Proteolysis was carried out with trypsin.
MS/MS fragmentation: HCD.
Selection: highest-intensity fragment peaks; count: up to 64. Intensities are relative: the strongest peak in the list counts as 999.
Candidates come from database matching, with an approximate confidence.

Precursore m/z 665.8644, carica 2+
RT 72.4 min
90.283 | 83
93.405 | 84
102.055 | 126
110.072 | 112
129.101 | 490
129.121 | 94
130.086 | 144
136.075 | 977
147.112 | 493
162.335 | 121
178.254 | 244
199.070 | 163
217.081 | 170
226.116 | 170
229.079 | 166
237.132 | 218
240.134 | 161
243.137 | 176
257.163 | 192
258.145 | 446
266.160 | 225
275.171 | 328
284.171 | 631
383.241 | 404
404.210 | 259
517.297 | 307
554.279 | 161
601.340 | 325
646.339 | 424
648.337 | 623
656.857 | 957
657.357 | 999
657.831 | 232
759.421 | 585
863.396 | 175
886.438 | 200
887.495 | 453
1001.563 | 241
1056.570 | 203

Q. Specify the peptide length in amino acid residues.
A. The peptide has 11 residues.

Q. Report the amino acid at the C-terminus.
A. Lysine, written K.

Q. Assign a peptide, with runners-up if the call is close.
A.
1) ESLNKLELEQK (99%)

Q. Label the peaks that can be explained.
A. 102.055 -> a1, 129.101 -> y1-H2O, 130.086 -> y1-NH3, 147.112 -> y1, 199.070 -> b2-H2O, 217.081 -> b2, 258.145 -> y2-NH3, 275.171 -> y2, 404.210 -> y3, 517.297 -> y4, 601.340 -> y10++, 646.339 -> y5, 656.857 -> precursor-H2O++, 657.357 -> precursor-NH3++, 759.421 -> y6, 1001.563 -> y8

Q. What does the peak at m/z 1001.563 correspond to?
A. Identity of m/z 1001.563: y8 - the last 8 residues (NKLELEQK), charge 1+.

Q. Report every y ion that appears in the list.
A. y1, y2, y3, y4, y5, y6, y8 and y10.